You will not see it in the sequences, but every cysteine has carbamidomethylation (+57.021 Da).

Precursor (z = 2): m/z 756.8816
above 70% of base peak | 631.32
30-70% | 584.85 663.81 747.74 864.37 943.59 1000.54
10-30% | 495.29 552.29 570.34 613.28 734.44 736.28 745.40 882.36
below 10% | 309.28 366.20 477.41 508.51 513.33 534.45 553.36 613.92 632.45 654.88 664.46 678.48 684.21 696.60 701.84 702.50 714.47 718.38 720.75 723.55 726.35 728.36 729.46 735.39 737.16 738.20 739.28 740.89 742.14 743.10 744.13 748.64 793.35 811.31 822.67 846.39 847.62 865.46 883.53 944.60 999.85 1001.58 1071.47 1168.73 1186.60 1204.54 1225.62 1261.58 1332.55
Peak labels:
y3: 309.28
y5: 477.41
b6-H2O: 495.29
b6: 513.33
y6: 534.45
b7-H2O: 552.29
b7-H2O iso1: 553.36
b7: 570.34
y14^2: 584.85
y15^2 or y7-H2O: 613.28
y7: 631.32
y7 iso1: 632.45
y16^2: 663.81
y8: 702.50
a9: 726.35
y17^2: 728.36
b9-H2O: 736.28
b9-H2O iso1: 737.16
prec-H2O^2: 747.74
b10-H2O: 793.35
b10: 811.31
y10: 846.39
b11-H2O: 864.37
b11-H2O iso1: 865.46
b11: 882.36
b11 iso1: 883.53
y11: 943.59
y11 iso1: 944.60
y12: 1000.54
y12 iso1: 1001.58
y13: 1071.47
y14: 1168.73
b15-H2O: 1186.60
b15: 1204.54
y15: 1225.62
b16: 1261.58
b17: 1332.55
Ranked matches: {"GETGPAGPSGAPGPAGAR(+6.02)": "almost certain"}
PTMs: a heavy SILAC label on R18; Mass error: +4.1 ppm; Bond coverage: 15 of 17; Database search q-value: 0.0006; Source protein: Collagen alpha-1(III) chain (Col3a1, P08121); Measured neutral mass: 1511.749 Da

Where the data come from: The analysed material came from Mus musculus. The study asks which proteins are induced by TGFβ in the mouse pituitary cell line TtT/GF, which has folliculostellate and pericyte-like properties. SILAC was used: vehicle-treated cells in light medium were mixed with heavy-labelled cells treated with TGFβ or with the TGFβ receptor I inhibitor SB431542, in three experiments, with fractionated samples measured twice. Experimental condition: strain: TtT/GF; material: cultured cells; silac mix: vehicle (light) and TGFβ (heavy); fraction: fraction 13. Digestion of the proteins employed trypsin. MS used: LTQ Orbitrap. Fragment m/z values are accurate only to about 0.5.